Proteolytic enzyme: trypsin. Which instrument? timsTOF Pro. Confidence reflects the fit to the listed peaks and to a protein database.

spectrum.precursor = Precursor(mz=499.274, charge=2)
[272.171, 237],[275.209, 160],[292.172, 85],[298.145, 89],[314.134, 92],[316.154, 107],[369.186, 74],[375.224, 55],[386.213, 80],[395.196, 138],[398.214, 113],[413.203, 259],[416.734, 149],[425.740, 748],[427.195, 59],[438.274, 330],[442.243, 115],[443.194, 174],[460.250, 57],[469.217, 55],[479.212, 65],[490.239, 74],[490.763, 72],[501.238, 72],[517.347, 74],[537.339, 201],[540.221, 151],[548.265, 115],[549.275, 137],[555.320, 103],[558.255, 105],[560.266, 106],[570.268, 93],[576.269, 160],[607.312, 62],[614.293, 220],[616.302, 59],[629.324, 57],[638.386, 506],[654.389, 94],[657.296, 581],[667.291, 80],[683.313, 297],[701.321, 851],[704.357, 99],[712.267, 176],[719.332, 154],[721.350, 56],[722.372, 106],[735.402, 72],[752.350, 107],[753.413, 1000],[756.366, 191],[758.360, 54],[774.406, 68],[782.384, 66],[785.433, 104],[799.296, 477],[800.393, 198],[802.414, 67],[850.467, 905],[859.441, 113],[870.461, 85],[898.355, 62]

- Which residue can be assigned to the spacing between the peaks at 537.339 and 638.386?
  Here the gap is 101.047, a match for threonine (T) with its residue mass of 101.048.

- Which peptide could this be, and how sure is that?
  FPDTVYKK
Confidence: 99%

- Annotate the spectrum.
  275.209 (y2+), 314.134 (internal PDT), 413.203 (internal PDTV), 416.734 (y7-H2O++), 425.740 (y7++), 438.274 (y3+), 443.194 (b4-H2O+), 479.212 (internal DTVY), 490.763 (precursor-NH3++), 537.339 (y4+), 560.266 (b5+), 576.269 (internal PDTVY), 638.386 (y5+), 704.357 (internal PDTVYK), 735.402 (y6-H2O+), 753.413 (y6+), 850.467 (y7+)

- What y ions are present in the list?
  y2, y3, y4, y5, y6 and y7.